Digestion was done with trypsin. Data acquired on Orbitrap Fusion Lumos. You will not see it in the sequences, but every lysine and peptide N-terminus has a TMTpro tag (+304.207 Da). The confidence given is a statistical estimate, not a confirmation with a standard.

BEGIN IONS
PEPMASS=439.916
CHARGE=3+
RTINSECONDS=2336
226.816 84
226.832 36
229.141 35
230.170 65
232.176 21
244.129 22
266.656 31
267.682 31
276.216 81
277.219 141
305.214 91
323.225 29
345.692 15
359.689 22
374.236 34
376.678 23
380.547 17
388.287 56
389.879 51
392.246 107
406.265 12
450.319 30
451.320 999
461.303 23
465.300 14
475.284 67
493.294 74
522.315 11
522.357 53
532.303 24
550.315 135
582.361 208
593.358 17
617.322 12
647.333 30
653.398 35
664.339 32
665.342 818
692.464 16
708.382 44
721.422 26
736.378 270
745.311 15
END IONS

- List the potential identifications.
  STGDAMK
Estimated confidence: 98%

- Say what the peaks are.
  {"305.214": "cleaved tag", "392.246": "b1", "451.320": "y1", "465.300": "a2", "475.284": "b2-H2O", "493.294": "b2", "522.315": "a3", "532.303": "b3-H2O", "550.315": "b3", "582.361": "y2", "647.333": "b4-H2O", "653.398": "y3", "665.342": "b4", "708.382": "a5", "736.378": "b5"}